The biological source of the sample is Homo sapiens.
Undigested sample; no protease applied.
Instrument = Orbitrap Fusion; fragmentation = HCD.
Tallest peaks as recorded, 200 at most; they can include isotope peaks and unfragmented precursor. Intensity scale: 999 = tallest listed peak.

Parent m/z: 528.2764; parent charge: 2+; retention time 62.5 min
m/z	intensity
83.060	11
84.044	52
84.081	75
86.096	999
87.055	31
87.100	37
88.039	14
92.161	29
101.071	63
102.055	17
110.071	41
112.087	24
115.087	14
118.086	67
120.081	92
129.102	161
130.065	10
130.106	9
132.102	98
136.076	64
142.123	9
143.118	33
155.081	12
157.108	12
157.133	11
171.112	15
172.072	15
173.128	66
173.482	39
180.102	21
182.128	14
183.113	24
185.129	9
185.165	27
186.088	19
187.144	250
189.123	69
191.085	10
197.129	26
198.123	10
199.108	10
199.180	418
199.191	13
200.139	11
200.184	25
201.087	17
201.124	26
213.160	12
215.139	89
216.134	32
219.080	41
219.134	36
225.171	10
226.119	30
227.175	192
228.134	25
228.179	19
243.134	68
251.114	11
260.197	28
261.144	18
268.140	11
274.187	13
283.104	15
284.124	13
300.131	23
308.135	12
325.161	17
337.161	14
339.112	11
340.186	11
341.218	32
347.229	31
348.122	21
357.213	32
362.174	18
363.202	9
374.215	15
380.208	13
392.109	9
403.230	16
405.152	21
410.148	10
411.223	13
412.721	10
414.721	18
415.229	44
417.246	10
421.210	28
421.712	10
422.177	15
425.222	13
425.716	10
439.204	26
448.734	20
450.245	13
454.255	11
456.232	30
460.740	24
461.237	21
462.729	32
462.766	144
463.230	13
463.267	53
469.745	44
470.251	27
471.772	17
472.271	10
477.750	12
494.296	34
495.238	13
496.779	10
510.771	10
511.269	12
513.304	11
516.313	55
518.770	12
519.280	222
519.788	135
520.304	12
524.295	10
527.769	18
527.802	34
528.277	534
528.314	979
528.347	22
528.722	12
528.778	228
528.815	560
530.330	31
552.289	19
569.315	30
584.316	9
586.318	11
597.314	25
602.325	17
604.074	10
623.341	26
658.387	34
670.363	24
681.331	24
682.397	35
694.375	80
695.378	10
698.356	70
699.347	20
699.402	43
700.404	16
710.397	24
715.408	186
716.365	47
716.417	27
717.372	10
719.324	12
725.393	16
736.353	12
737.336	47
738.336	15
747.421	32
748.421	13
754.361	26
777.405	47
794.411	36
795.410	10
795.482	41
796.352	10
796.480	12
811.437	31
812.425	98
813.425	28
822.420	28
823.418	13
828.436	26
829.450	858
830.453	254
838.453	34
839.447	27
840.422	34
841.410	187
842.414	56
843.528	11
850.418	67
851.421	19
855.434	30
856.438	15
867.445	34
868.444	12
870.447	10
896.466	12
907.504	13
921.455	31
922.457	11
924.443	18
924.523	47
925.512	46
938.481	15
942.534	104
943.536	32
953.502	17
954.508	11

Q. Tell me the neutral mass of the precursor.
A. 1054.538 Da, which is the difference m/z − 1.00728 multiplied by 2.

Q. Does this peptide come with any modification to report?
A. Yes, record oxidation on M3.

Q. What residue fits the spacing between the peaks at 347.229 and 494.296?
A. The gap is 147.067, which matches phenylalanine (F), residue mass 147.068.

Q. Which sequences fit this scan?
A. TLM[Oxidation]AEFSKL - secure, 99%

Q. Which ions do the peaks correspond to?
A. 86.096 is imm(L/I); 528.277 is p++; 187.144 is a2; 841.410 is y7; 132.102 is y1; 120.081 is imm(F); 215.139 is b2; 694.375 is y6; 84.081 is imm(K-NH3); 842.414 is y7 isotope; 84.044 is imm(E-H2O); 87.100 is imm(L/I) isotope; 494.296 is y4; 462.729 is b8++; 347.229 is y3; 421.210 is y7++; 260.197 is y2; 197.129 is b2-H2O; 623.341 is y5; 348.122 is int M[Oxidation]AE; 924.443 is b8; 362.174 is b3; 102.055 is imm(E); 463.230 is b8++ isotope; 477.750 is y8++; 695.378 is y6 isotope; 796.352 is b7; 421.712 is y7++ isotope; 363.202 is int FSK
Apparently also in the isolation window: LLNGQRLEL, 2+, precursor 528.31. Ions: 227.175 is b2; 261.144 is y2; 341.218 is b3; 530.330 is y4; 658.387 is y5; 682.397 is b6; 715.408 is y6; 795.482 is b7; 829.450 is y7; 924.523 is b8; 942.534 is y8